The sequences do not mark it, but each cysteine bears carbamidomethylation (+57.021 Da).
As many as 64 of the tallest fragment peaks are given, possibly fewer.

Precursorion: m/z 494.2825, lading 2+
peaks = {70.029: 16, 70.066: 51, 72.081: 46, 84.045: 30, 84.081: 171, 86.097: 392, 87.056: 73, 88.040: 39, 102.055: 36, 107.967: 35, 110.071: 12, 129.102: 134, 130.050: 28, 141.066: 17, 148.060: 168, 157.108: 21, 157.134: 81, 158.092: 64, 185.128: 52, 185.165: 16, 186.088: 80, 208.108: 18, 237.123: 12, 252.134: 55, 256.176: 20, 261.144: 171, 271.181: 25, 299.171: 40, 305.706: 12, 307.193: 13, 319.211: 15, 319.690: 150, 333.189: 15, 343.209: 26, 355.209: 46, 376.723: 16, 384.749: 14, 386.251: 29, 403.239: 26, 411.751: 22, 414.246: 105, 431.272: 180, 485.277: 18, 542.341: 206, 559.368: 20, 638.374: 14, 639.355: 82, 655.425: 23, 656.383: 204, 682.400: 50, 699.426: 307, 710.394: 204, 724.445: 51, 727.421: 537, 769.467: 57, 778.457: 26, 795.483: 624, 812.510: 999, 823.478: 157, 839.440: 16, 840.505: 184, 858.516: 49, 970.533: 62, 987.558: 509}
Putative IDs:
1) RVSAKNALE, probability 99%
Elemental formula: C41H74N14O14 | Error: -0.5 ppm | Explained intensity: 71% | Bonds covered: 7 of 8 | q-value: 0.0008 | Species: Homo sapiens | Order not shown by the fragments: R1-V2
Annotation: 812.510 [a8+], 727.421 [b7+], 987.558 [prec+], 86.097 [imm. L/I], 699.426 [a7+], 542.341 [b5+], 656.383 [b6+], 710.394 [b7-NH3+], 840.505 [b8+], 261.144 [y2+], 84.081 [imm. K-NH3], 148.060 [y1+], 823.478 [b8-NH3+], 319.690 [b6-H2O++], 414.246 [b4+], 639.355 [b6-NH3+], 87.056 [imm. N], 355.209 [b7-H2O++], 72.081 [imm. V], 299.171 [NAL internal], 102.055 [imm. E], 84.045 [imm. E-H2O], 386.251 [a4+], 130.050 [y1-H2O+], 343.209 [b3+], 411.751 [b8-H2O++], 256.176 [b2+], 485.277 [prec-H2O++], 638.374 [b6-H2O+]

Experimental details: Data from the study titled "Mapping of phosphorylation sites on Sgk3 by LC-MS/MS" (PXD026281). Species of origin: Homo sapiens. The sample: strain: HEK 293T cells (expression host); material: purified recombinant Sgk3 protein; extract: GluC digest. The proteins were cleaved with Glu-C. The data come from Q Exactive. Note that fragments of known charge are reported as if singly charged.